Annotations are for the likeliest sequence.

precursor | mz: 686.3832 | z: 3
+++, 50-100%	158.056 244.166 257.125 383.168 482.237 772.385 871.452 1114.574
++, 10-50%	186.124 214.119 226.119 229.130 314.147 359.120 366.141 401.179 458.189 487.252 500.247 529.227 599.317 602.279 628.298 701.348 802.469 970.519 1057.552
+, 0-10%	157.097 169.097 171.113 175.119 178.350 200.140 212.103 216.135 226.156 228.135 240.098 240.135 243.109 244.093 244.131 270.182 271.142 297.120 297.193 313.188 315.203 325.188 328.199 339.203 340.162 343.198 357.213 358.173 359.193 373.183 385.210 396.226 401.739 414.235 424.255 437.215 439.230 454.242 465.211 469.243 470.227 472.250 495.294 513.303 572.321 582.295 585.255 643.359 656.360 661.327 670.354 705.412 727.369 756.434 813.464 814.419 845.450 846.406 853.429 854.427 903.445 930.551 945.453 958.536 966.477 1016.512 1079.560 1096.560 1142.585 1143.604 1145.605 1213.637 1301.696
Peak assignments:
705.412	y6+
802.469	y7+ +P
401.739	y7++
1145.605	y10+ +DDI
1301.696	y12+ +GV
328.199	b3+ +KQA
572.321	b5+ +IM
643.359	b6+ +A
756.434	b7+ +I
813.464	b8+ +G
1142.585	b11+ +VDD
240.135	b2-NH3+
424.255	b4-NH3+
Suggested sequence: KQAIMAIGVDDIPSKETLK - high, 90%
Modified residues: none | Bonds covered: 9 of 18 | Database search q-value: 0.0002 | Measured neutral mass: 2056.128 Da | Order not fixed by the main ion series: K1-A3, I4-M5, S14-K19

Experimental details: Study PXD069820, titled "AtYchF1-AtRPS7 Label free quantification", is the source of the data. Sample species: Arabidopsis thaliana. Recorded for this sample: material: whole seedlings; time: 11 days old. Protein digestion was performed with trypsin. Run on Orbitrap Fusion Lumos, fragmented with HCD.